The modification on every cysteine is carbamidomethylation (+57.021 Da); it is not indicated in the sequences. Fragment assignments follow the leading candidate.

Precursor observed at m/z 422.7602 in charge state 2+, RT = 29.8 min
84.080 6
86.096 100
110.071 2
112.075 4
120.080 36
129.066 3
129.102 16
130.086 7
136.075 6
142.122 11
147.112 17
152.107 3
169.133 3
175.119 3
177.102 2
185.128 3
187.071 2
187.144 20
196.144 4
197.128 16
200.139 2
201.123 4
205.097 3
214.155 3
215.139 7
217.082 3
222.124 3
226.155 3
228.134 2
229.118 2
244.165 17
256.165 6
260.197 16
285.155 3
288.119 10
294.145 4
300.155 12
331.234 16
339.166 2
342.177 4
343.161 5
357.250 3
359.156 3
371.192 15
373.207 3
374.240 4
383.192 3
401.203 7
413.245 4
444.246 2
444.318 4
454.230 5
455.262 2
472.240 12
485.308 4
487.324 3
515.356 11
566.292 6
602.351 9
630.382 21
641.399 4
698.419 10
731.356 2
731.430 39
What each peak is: y1 +K at 147.112, y2 +L at 260.197, y3 +A at 331.234, y4 +L at 444.318, y5 +A at 515.356, y6 +D at 630.382, y7 +T at 731.430, b2 +IT at 215.139, b4 +DA at 401.203, y1-H2O at 129.102, y1-NH3 at 130.086, b2-H2O at 197.128, b4-H2O at 383.192, a2 at 187.144, a4 at 373.207, internal AL at 185.128, internal DA at 187.071, internal TD at 217.082, internal ALA at 256.165, internal TDA at 288.119, internal DAL at 300.155, internal DALA at 371.192, imm. K-NH3 at 84.080, imm. L/I at 86.096
Top candidate: ITDALALK
Reliability: firm
Theoretical neutral mass: 843.5066 Da
Share of listed intensity explained: 64%
Order not fixed by the main ion series: none

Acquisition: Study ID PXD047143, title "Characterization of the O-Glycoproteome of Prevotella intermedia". Sample organism: Prevotella intermedia ATCC 25611 = DSM 20706. Sample details: strain: ATCC 25611. Proteins were subjected to digestion with trypsin. Tandem mass spectra were obtained on Orbitrap Fusion Lumos.